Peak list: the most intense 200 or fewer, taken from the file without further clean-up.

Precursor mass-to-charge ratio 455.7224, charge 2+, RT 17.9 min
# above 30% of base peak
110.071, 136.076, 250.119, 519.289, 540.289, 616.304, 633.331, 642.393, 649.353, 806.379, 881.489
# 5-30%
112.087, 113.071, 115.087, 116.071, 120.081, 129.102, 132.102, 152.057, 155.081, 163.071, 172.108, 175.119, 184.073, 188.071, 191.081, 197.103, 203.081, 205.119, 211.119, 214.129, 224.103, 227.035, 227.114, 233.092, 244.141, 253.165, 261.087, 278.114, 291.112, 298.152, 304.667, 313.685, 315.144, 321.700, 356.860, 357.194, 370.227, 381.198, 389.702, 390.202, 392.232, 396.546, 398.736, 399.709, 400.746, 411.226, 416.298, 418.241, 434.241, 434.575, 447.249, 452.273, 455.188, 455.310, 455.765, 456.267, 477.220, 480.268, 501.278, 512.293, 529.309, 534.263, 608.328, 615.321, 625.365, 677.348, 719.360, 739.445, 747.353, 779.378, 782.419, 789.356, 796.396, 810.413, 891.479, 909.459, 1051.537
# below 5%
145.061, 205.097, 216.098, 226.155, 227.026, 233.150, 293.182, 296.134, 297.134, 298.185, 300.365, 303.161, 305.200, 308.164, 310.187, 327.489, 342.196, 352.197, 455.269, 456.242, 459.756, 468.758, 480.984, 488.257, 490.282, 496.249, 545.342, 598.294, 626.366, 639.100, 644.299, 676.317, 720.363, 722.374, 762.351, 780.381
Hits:
1. NYNTGRSV, 0.99
PTMs: none; Precursor error: -0.2 ppm; Matched intensity: 25%; Cleavages seen: 5 of 7; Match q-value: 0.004; Organism: Homo sapiens; Observed mass: 909.430 Da
Peak annotations:
- 112.087: imm. R-NH3
- 136.076: imm. Y
- 205.119: y2
- 250.119: a2
- 261.087: b2-NH3
- 278.114: b2
- 308.164: y6-H2O^2
- 418.241: y4
- 501.278: y5-H2O
- 519.289: y5
- 615.321: y6-H2O
- 616.304: y6-NH3
- 633.331: y6
- 796.396: y7

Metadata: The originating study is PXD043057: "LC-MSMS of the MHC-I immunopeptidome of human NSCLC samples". This one is from Homo sapiens. Conditions of this sample: material: lung tumor tissue; clinical group: non-small cell lung carcinoma; extract: MHC class I immunoprecipitation (W6/32), eluted peptides. No protease was used to prepare these peptides. MS instrument: orbitrap.